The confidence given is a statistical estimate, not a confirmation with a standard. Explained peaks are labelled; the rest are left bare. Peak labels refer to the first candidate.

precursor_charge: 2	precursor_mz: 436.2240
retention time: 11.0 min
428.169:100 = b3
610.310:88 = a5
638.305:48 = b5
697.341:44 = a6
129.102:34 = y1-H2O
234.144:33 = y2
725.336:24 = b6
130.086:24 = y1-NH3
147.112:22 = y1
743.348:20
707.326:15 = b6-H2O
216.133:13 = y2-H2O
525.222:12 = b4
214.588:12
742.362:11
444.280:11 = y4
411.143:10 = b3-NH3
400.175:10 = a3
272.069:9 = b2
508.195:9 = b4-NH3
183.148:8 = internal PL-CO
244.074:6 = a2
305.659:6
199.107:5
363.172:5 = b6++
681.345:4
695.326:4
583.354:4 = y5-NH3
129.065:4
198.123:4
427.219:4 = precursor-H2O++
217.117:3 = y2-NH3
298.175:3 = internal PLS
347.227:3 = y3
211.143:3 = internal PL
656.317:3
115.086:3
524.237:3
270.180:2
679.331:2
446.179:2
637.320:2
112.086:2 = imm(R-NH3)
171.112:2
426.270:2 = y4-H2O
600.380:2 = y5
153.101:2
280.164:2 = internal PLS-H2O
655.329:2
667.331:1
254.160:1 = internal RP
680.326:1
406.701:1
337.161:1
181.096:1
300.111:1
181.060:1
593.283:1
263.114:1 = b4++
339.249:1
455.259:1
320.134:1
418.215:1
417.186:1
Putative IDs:
1. [Glu->pyro-Glu]-EC[Carbamidomethyl]RPLSK (confidence 0.90)
Modifications: cyclisation to pyroglutamate on the N-terminus and carbamidomethylation on C2
Formula: C36H62N12O11S
Error: -5.4 ppm
Explained intensity: 83%
Bonds covered: 5 of 6
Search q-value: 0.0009

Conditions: Proteins were cut into peptides with trypsin. The peptide ions were fragmented by HCD; the mass spectrometer was Orbitrap Fusion Lumos.